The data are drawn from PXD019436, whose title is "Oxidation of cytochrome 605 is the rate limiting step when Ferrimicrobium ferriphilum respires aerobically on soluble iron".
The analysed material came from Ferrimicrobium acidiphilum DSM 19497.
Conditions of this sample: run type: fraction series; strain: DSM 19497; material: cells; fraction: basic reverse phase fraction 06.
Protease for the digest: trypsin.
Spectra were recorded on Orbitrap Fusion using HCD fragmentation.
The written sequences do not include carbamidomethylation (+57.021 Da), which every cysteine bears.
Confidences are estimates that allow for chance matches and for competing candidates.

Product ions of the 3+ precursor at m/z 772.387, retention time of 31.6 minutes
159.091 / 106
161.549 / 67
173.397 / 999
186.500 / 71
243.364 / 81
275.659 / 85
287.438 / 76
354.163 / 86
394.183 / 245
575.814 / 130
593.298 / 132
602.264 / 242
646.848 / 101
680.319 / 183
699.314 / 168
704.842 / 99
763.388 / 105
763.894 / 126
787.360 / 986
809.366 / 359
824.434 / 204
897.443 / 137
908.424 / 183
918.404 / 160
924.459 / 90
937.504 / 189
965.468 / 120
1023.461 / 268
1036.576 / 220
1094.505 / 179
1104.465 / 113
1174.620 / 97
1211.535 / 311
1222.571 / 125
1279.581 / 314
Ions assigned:
- 809.366: y7
- 1279.581: y13
- 1023.461: y9
- 1036.576: b10
- 824.434: b8
- 937.504: b9
- 680.319: y6
- 908.424: y8
- 1094.505: y10
- 593.298: y5
- 575.814: b12^2+
- 1222.571: y12
- 646.848: b14^2+
Interpretation: AAADRIPEIVGGAADVESSTETR - 0.99
Mods: none
Theoretical neutral mass: 2314.1401 Da
Bond coverage: 11 of 22
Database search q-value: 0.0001
Source protein: Transketolase (tkt1, A0A0D8FXP6)
Residues: 372-394
Taxon: Ferrimicrobium acidiphilum